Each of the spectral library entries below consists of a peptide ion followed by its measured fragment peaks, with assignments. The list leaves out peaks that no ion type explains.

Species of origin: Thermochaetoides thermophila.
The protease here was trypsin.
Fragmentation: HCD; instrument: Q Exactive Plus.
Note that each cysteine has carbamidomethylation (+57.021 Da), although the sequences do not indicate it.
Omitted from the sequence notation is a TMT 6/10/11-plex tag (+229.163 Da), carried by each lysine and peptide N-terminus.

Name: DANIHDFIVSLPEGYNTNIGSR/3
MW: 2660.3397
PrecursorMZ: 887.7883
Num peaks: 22
110.071 12 imm. H
230.169 17 cleaved tag
390.713 13 b5^2+
448.226 100 b6^2+
521.760 80 b7^2+
530.276 9 b3
578.303 33 b8^2+
604.288 5 y11^2+
615.365 6 a4
627.834 7 b9^2+
643.359 23 b4
761.392 4 y7
780.419 6 b5
895.447 8 b6
981.473 14 y9
1042.514 4 b7
1110.511 6 y10
1207.567 80 y11
1320.641 7 y12
1407.683 18 y13
1506.758 8 y14
1507.761 10 y14 isotope
Estimated probability: 99%

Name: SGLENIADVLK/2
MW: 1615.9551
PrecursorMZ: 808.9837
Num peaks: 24
230.170 60 cleaved tag
317.200 18 b1
374.221 17 b2
376.274 55 y1
459.311 14 a3
487.305 24 b3
489.359 34 y2
588.426 57 y3
616.351 35 b4
703.451 24 y4
730.389 52 b5
774.490 46 y5
799.979 45 parent-H2O^2+
800.474 51 parent-NH3^2+
815.480 16 a6
843.475 33 b6
887.572 17 y6
914.509 15 b7
1001.620 28 y7
1029.538 100 b8
1128.611 26 b9
1130.662 17 y8
1241.690 26 b10
1300.762 12 y10
Estimated probability: 99%